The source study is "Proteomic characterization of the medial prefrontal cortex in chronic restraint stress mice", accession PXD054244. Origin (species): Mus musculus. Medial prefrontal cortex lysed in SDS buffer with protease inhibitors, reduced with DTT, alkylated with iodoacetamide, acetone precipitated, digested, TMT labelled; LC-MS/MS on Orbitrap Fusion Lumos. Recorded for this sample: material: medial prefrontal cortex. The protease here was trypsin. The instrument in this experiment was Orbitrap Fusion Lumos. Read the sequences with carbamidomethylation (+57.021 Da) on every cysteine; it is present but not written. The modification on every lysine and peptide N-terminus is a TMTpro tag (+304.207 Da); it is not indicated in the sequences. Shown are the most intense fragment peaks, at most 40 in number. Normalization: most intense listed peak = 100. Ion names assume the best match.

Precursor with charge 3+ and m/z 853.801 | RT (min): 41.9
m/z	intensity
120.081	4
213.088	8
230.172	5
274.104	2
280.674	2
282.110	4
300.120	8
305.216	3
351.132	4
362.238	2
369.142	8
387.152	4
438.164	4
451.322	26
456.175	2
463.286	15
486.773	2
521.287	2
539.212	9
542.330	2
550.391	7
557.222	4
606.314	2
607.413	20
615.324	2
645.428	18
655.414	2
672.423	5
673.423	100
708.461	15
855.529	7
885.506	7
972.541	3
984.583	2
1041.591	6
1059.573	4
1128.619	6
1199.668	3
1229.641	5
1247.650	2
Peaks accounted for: 451.322 -> y1 +K | 550.391 -> y2 +V | 607.413 -> y3 +G | 708.461 -> y4 +T | 855.529 -> y5 +F | 984.583 -> y6 +E | 1041.591 -> y7 +G | 1128.619 -> y8 +S | 1199.668 -> y9 +A | 362.238 -> b1 +G | 463.286 -> b2 +T | 673.423 -> b4 +PI | 885.506 -> b6 +PD | 972.541 -> b7 +S | 1059.573 -> b8 +S | 1247.650 -> b10 +ST | 542.330 -> b3-H2O | 655.414 -> b4-H2O | 1229.641 -> b10-H2O | 645.428 -> a4 | 213.088 -> internal PD | 274.104 -> internal SGE | 282.110 -> internal PDS-H2O | 300.120 -> internal PDS | 387.152 -> internal PDSS | 120.081 -> imm F | 305.216 -> intact tag
Best candidate: GTPIPDSSSTLASGEFTGVK
Certainty: confident, 99%
Other contenders: none found
Elemental formula: C100[13C]14H185N23[15N]4O38
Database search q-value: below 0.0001
Protein match: Epidermal growth factor receptor substrate 15-like 1 (Eps15l1, Q60902)
Position in protein: 363-382
Measured neutral mass: 2558.381 Da
Stretches of unproven order: P3-I4, P5-D6, S9-T10